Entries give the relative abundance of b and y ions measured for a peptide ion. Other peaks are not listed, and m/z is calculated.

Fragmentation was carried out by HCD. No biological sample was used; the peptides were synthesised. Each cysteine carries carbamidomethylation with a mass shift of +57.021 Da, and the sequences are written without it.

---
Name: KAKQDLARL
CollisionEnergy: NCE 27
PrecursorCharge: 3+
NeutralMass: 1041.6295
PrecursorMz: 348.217
masses: [132.102, 200.139, 236.666, 286.164, 288.203, 328.234, 342.706, 359.240, 422.256, 456.293, 457.775, 472.324, 571.320, 587.351, 715.410]
heights: [2, 17, 2, 6, 8, 4, 2, 100, 16, 1, 51, 54, 5, 37, 42]
annotation: ["y1", "b2", "y4(2+)", "b5(2+)", "y2", "b3", "b6(2+)", "y3", "y7(2+)", "b4", "y8(2+)", "y4", "b5", "y5", "y6"]

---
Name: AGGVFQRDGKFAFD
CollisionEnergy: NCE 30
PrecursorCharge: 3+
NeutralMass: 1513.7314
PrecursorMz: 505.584
masses: [129.066, 134.045, 186.087, 281.113, 285.156, 352.150, 432.224, 478.235, 499.219, 508.767, 542.265, 560.283, 582.301, 615.799, 617.820, 627.314, 665.333, 684.335, 693.844, 722.354, 799.362, 955.463, 1083.522, 1163.596, 1230.590]
heights: [23, 6, 12, 19, 5, 3, 2, 4, 3, 2, 11, 1, 16, 80, 2, 6, 14, 3, 56, 100, 1, 2, 1, 3, 2]
annotation: ["b2", "y1", "b3", "y2", "b4", "y3", "b5", "y8(2+)", "y4", "b10(2+)", "y9(2+)", "b6", "b11(2+)", "y10(2+)", "b12(2+)", "y5", "y11(2+)", "y6", "y12(2+)", "y13(2+)", "y7", "y8", "y9", "b11", "y10"]

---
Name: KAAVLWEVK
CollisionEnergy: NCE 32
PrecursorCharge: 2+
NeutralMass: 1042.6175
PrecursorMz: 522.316
masses: [147.113, 200.139, 246.181, 271.176, 335.208, 370.245, 375.224, 483.329, 561.303, 669.408, 674.387, 773.456, 798.451, 844.493, 897.519, 915.530]
heights: [54, 32, 86, 11, 7, 18, 18, 14, 36, 11, 54, 29, 39, 86, 11, 100]
annotation: ["y1", "b2", "y2", "b3", "b6(2+)", "b4", "y3", "b5", "y4", "b6", "y5", "y6", "b7", "y7", "b8", "y8"]

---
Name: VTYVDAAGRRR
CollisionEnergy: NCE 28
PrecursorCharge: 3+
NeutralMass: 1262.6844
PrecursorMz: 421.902
masses: [175.119, 201.123, 343.712, 401.226, 450.760, 532.291, 582.815]
heights: [14, 16, 23, 17, 31, 100, 63]
annotation: ["y1", "b2", "y6(2+)", "y7(2+)", "y8(2+)", "y9(2+)", "y10(2+)"]

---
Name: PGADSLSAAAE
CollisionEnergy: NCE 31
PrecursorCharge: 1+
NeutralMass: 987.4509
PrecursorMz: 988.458
masses: [155.081, 226.119, 341.146, 428.178, 541.262, 628.294, 699.331, 770.368, 841.405]
heights: [5, 18, 100, 29, 23, 20, 21, 32, 18]
annotation: ["b2", "b3", "b4", "b5", "b6", "b7", "b8", "b9", "b10"]